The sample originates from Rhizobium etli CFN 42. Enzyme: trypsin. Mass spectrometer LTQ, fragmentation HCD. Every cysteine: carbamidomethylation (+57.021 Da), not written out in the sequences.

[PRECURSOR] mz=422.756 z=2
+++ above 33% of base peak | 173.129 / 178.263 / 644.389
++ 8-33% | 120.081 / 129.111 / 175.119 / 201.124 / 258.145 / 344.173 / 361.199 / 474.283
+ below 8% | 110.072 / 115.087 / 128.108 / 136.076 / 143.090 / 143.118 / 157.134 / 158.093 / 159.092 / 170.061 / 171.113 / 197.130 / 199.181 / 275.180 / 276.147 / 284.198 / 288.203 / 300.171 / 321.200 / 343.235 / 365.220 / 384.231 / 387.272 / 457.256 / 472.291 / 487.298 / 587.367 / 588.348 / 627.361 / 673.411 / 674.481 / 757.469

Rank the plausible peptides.
SLGLLWR [0.99]

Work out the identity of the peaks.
{"LG-CO internal": 143.118, "y1-NH3": 158.093, "immonium W": 159.092, "LG internal": 171.113, "a2": 173.129, "y1": 175.119, "b2": 201.124, "b3": 258.145, "LGL internal": 284.198, "LW internal": 300.171, "y2-NH3": 344.173, "y2": 361.199, "y3-NH3": 457.256, "y3": 474.283, "y4": 587.367, "y5-NH3": 627.361, "y5": 644.389, "y6": 757.469}

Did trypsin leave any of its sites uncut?
None.

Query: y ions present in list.
y1, y2, y3, y4, y5 and y6.

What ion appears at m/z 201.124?
Identity of m/z 201.124: b2 - the first 2 residues (SL), charge 1+.